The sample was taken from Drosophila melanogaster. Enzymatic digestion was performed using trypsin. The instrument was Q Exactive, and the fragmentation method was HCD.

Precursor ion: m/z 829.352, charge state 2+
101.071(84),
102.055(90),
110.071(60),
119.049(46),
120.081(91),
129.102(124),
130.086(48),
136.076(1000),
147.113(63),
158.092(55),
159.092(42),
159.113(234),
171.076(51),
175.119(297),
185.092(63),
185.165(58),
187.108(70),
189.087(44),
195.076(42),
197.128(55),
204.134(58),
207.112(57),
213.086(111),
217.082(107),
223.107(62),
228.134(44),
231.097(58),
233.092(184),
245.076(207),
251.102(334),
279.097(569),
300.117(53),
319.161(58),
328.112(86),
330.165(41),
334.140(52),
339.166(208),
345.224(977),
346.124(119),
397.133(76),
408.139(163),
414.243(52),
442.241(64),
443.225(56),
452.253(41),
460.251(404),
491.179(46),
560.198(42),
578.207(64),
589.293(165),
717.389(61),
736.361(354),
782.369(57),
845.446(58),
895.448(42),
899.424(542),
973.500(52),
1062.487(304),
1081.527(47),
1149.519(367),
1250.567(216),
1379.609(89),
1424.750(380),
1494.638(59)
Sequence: YDETSYYFEN[Deamidated]GLR
Confidence: 99%
Also possible: none
Calculated monoisotopic mass: 1656.6944 Da | Explained intensity: 72% | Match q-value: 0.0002 | Protein match: Pseudouridylate synthase RPUSD2 (RluA-2, Q9VKU8) | Taxon: Drosophila melanogaster | Order not fixed by the main ion series: G11-L12
Annotation: y1 175.119, y3 345.224, y4 460.251, y5 589.293, y6 736.361, y7 899.424, y8 1062.487, y9 1149.519, y10 1250.567, y11 1379.609, y12 1494.638, b2 279.097, b3 408.139, y1-NH3 158.092, y4-H2O 442.241, y4-NH3 443.225, b4-H2O 491.179, b5-H2O 578.207, a2 251.102, int TS-H2O 171.076, int TS 189.087, int ET-H2O 213.086, int DE-CO 217.082, int ET 231.097, int DE 245.076, int DET-H2O 328.112, int DET 346.124, imm E 102.055, imm F 120.081, imm Y 136.076